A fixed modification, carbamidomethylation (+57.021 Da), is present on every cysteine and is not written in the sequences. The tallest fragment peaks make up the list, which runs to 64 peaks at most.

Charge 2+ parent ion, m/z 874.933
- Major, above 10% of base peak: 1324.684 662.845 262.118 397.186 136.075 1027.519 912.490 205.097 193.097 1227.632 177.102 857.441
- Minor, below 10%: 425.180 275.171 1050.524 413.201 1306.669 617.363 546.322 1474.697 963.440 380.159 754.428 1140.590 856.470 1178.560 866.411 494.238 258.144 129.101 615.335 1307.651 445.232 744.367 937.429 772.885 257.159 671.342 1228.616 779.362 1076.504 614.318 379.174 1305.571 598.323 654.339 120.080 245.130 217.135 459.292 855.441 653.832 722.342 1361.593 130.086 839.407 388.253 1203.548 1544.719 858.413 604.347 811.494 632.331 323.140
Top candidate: GFGYPSIDGTHASAIQK
Conf.: firm, 99%
Molecular formula: C78H117N21O25
Calculated mass: 1747.8529 Da
Backbone bonds with an ion: 13 of 16
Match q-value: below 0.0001
Precursor neutral mass: 1747.851 Da
Peak assignments:
120.08  imm(F)
129.10  y1-H2O
130.09  y1-NH3
136.08  imm(Y)
177.10  a2
205.10  b2
257.16  y2-H2O
258.14  y2-NH3
262.12  b3
275.17  y2
388.25  y3
397.19  a4
413.20  int PSID
425.18  b4
459.29  y4
546.32  y5
614.32  y12++
617.36  y6
653.83  y13-H2O++
654.34  y13-NH3++
662.85  y13++
722.34  b7
744.37  y14++
754.43  y7
772.89  y15++
866.41  precursor-NH3++
912.49  y9
1027.52  y10
1140.59  y11
1203.55  b12
1227.63  y12
1306.67  y13-H2O
1307.65  y13-NH3
1324.68  y13
1361.59  b14
1474.70  b15

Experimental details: Digested with trypsin. Note that the data were acquired on Orbitrap Exploris 480 with HCD fragmentation.